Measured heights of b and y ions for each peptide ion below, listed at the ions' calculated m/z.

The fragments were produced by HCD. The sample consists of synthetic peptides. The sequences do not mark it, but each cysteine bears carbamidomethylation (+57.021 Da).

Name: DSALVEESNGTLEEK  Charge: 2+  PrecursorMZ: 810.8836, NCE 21
147.11, 60 = y1
203.07, 20 = b2
274.10, 430 = b3
276.16, 160 = y2
387.19, 799 = b4
405.20, 170 = y3
486.26, 569 = b5
518.28, 110 = y4
615.30, 160 = b6
617.79, 40 = y11++
619.33, 40 = y5
674.34, 120 = y12++
676.35, 120 = y6
709.85, 70 = y13++
744.34, 120 = b7
790.39, 140 = y7
831.37, 70 = b8
877.43, 300 = y8
945.42, 30 = b9
1002.44, 30 = b10
1006.47, 320 = y9
1103.49, 50 = b11
1135.51, 999 = y10
1216.57, 50 = b12
1234.58, 569 = y11
1345.61, 60 = b13
1347.66, 80 = y12
1474.65, 30 = b14

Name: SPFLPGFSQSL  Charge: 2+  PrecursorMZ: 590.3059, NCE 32
132.10, 460 = y1
185.09, 220 = b2
219.13, 769 = y2
332.16, 999 = b3
347.19, 40 = y3
434.22, 30 = y4
445.24, 549 = b4
599.32, 230 = b6
735.37, 569 = y7
746.39, 340 = b7
833.42, 90 = b8
848.45, 40 = y8
961.48, 130 = b9
1048.51, 80 = b10

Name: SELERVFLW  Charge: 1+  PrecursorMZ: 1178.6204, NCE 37
205.10, 130 = y1
217.08, 999 = b2
318.18, 110 = y2
330.17, 679 = b3
459.21, 330 = b4
615.31, 799 = b5
714.38, 110 = b6
720.42, 390 = y5
849.46, 100 = y6
861.45, 230 = b7
962.55, 460 = y7
974.53, 160 = b8

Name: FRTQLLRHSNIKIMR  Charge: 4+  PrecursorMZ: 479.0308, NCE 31
175.12, 250 = y1
274.17, 83 = y4++
306.16, 208 = y2
330.71, 42 = y5++
418.57, 208 = b10+++
419.24, 999 = y3
431.25, 83 = y7++
456.26, 42 = b11+++
458.28, 42 = b7++
498.96, 42 = b12+++
526.81, 83 = b8++
533.28, 42 = b4
536.65, 42 = b13+++
537.32, 83 = y13+++
547.34, 500 = y4
570.33, 125 = b9++
627.35, 874 = b10++
646.37, 42 = b5
660.42, 83 = y5
683.89, 333 = b11++
747.94, 83 = b12++

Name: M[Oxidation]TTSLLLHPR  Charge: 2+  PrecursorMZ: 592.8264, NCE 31
175.12, 120 = y1
249.09, 689 = b2
272.17, 999 = y2
318.20, 30 = y5++
350.14, 80 = b3
374.75, 60 = y6++
409.23, 729 = y3
418.26, 50 = y7++
437.17, 50 = b4
468.78, 90 = y8++
519.31, 30 = y9++
522.31, 699 = y4
550.25, 70 = b5
635.40, 799 = y5
663.34, 70 = b6
748.48, 400 = y6
776.42, 40 = b7
835.51, 869 = y7
913.48, 90 = b8
936.56, 949 = y8
1037.61, 230 = y9

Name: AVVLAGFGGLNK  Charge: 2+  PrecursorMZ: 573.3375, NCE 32
147.11, 20 = y1
171.11, 779 = b2
261.16, 200 = y2
270.18, 709 = b3
374.24, 50 = y3
383.27, 130 = b4
431.26, 80 = y4
438.75, 20 = y9++
454.30, 30 = b5
488.28, 230 = y5
635.35, 130 = y6
692.37, 789 = y7
715.41, 10 = b8
763.41, 999 = y8
876.49, 609 = y9
975.56, 320 = y10

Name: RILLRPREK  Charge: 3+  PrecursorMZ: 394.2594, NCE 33
147.11, 250 = y1
265.16, 110 = y4++
270.19, 509 = b2
326.73, 490 = b5++
383.28, 809 = b3
453.31, 170 = b7++
456.29, 330 = y7++
496.36, 450 = b4
512.83, 609 = y8++
517.83, 160 = b8++
529.31, 999 = y4

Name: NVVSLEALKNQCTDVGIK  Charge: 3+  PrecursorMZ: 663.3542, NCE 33
147.11, 300 = y1
159.11, 50 = y3++
214.12, 999 = b2
260.20, 80 = y2
313.19, 290 = b3
317.22, 370 = y3
400.22, 40 = b4
416.29, 490 = y4
513.30, 20 = b5
531.31, 70 = y5
581.80, 190 = y10++
632.36, 100 = y6
638.34, 140 = y11++
642.35, 20 = b6
673.86, 220 = y12++
729.37, 130 = b13++
738.38, 260 = y13++
792.39, 190 = y7
794.92, 190 = y14++
838.44, 679 = y15++
887.97, 729 = y16++
920.45, 140 = y8
921.47, 60 = b17++
1034.49, 549 = y9
1162.59, 350 = y10
1275.67, 130 = y11
1346.71, 100 = y12
1475.75, 30 = y13

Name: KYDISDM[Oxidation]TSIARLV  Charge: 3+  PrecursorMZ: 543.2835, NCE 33
118.09, 130 = y1
231.17, 40 = y2
286.20, 40 = y5++
292.17, 60 = b2
329.72, 10 = y6++
361.67, 10 = b6++
387.27, 120 = y3
407.19, 100 = b3
435.19, 70 = b7++
458.31, 999 = y4
485.71, 20 = b8++
520.28, 130 = b4
571.39, 789 = y5
607.31, 60 = b5
658.42, 579 = y6
699.34, 20 = b12++
722.34, 350 = b6
759.47, 240 = y7
869.37, 70 = b7
970.42, 20 = b8
1057.45, 20 = b9